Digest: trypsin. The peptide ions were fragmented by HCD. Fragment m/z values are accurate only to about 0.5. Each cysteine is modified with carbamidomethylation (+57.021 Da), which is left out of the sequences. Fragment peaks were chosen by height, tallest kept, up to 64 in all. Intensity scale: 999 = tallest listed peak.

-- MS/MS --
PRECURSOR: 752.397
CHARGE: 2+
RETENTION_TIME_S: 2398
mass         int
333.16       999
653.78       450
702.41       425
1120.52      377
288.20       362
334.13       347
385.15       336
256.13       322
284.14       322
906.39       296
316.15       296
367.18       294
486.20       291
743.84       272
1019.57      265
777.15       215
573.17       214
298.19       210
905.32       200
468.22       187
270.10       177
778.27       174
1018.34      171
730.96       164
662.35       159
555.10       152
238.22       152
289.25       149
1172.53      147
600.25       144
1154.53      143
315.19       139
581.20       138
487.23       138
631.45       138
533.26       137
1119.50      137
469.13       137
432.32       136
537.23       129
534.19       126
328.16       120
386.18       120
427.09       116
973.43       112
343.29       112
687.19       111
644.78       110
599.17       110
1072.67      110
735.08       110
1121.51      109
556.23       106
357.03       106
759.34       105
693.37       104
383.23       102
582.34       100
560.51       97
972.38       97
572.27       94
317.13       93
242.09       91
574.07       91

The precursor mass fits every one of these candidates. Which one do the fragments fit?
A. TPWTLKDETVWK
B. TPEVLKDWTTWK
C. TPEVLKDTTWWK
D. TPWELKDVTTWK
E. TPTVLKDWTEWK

TPWTLKDETVWK, candidate A. A count of matched b and y ions gives 15 for A, 4 for B, 4 for C, 5 for D and 3 for E.

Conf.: 99%
Peak assignments: 315.19 [y2-H2O+], 316.15 [y2-NH3+], 333.16 [y2+], 367.18 [b3-H2O+], 385.15 [b3+], 386.18 [b3+ iso1], 432.32 [y3+], 468.22 [b4-H2O+], 486.20 [b4+], 533.26 [y4+], 560.51 [y9++], 581.20 [b5-H2O+], 599.17 [b5+], 653.78 [y10++], 662.35 [y5+], 759.34 [y6-H2O+], 905.32 [y7+], 1119.50 [y9+], 1154.53 [b10-NH3+]